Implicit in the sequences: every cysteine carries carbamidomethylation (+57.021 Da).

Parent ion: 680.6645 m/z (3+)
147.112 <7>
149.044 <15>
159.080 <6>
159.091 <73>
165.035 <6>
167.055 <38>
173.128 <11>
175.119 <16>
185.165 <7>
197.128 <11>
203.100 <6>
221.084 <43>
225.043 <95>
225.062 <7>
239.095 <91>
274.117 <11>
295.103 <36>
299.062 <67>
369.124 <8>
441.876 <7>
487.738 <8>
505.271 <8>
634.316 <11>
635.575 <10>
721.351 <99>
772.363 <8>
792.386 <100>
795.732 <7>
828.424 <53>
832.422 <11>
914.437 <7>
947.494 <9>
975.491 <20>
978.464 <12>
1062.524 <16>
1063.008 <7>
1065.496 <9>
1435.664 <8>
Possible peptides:
* ALRLDSGN[+0.9840]FSWASEQTTR (85%)
* another sequence or form (15%)
Modifications: deamidation on N8 | Molecular formula: C87H134N26O31 | Mass error: +0.4 ppm | Bonds covered: 8 of 17 | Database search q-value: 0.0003 | Protein: Small ribosomal subunit protein eS8 (rps-8, P48156) | Position in protein: 57-74 | Precursor neutral mass: 2038.972 Da
Annotation:
159.091,immonium W
175.119,y1+
274.117,int(SW)
505.271,y4+
634.316,y5+
721.351,y6+
792.386,y7+
828.424,b8+
947.494,a9+
975.491,b9+
978.464,y8+
1062.524,b10+
1065.496,y9+

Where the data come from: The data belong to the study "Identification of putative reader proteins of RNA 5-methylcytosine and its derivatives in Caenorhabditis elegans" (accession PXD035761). The sample under study is from Caenorhabditis elegans. The sample: material: whole worm lysate, RNA bait pulldown; time: gravid adult; medium: NGM plates with E. coli HB101. Proteins were digested with trypsin. Instrument = Q Exactive. Where isotope peaks gave a fragment's charge, it was converted to its singly charged m/z.